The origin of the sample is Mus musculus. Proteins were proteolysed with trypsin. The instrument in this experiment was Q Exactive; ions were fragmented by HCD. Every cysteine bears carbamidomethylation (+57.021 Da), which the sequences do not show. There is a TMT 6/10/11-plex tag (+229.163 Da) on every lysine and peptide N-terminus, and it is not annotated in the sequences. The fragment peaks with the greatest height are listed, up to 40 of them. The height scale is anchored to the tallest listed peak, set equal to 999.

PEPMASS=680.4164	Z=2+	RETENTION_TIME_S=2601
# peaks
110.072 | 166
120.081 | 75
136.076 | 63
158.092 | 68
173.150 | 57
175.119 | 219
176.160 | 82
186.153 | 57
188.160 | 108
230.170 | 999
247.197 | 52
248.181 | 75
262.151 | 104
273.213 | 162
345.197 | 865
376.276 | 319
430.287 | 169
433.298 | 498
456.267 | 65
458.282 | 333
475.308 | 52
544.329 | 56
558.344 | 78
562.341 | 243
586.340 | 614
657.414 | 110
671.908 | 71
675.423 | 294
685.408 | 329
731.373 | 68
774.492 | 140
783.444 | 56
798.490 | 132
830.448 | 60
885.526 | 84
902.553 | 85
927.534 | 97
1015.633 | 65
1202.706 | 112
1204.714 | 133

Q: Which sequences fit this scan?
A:
1) DIQVLEGK [99%]

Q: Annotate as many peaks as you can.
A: 230.170 is cleaved tag, 345.197 is b1, 586.340 is b3, 433.298 is y2, 458.282 is b2, 685.408 is b4, 376.276 is y1, 675.423 is y4, 562.341 is y3, 430.287 is a2, 774.492 is y5, 798.490 is b5, 657.414 is y4-H2O, 927.534 is b6, 902.553 is y6, 885.526 is y6-NH3, 558.344 is a3, 671.908 is parent-NH3^2+, 1015.633 is y7, 544.329 is y3-H2O

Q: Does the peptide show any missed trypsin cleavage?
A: None.

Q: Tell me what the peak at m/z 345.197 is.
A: m/z 345.197 is identified as b1, representing the first residue (D), charge 1+.

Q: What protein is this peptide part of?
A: NudC domain-containing protein 1 (Nudcd1, Q6PIP5), residues 316 to 323.